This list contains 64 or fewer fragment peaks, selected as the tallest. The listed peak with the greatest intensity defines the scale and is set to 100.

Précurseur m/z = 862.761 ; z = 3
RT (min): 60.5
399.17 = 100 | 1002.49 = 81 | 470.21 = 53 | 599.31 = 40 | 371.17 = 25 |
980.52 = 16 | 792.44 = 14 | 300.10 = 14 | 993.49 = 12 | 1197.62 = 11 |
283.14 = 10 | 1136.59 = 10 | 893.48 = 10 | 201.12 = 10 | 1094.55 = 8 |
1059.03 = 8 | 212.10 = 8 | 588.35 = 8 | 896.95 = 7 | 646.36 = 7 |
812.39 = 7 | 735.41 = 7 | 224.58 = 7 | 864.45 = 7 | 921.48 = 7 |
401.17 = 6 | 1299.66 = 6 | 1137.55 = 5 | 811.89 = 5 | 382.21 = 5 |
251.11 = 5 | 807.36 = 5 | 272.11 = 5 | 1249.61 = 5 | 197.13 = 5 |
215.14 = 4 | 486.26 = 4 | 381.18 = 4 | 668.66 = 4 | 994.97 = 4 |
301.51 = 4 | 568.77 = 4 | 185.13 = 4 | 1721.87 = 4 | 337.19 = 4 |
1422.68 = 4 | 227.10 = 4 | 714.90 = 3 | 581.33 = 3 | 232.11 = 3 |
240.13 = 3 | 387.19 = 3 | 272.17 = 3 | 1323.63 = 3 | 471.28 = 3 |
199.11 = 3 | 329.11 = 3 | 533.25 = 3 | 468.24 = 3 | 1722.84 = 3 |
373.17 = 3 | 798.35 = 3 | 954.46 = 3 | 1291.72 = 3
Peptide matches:
1. C[+39.9949]GVVAIPNAVFYDHREEGAPFVR: 40%
2. something unlisted: 60%
Interpreted peaks:
y6: 646.36
y10: 1197.62
y10^2+: 599.31
y13^2+: 811.89
y15^2+: 896.95
y17^2+: 1002.49
y18^2+: 1059.03
y19^2+: 1094.55
b3: 300.10
b4: 399.17
b5: 470.21
y17-18^2+: 993.49
a3: 272.11
a4: 371.17
int. AI: 185.13
int. PN: 212.10
int. PNA: 283.14
int. PNAV: 382.21
y13^2+ isotope: 812.39

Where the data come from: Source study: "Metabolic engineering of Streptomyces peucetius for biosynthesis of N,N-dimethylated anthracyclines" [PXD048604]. The sample analysed here came from Streptomyces peucetius subsp. caesius. Enzyme: trypsin. Fragment spectra were generated by HCD and measured on Q Exactive HF.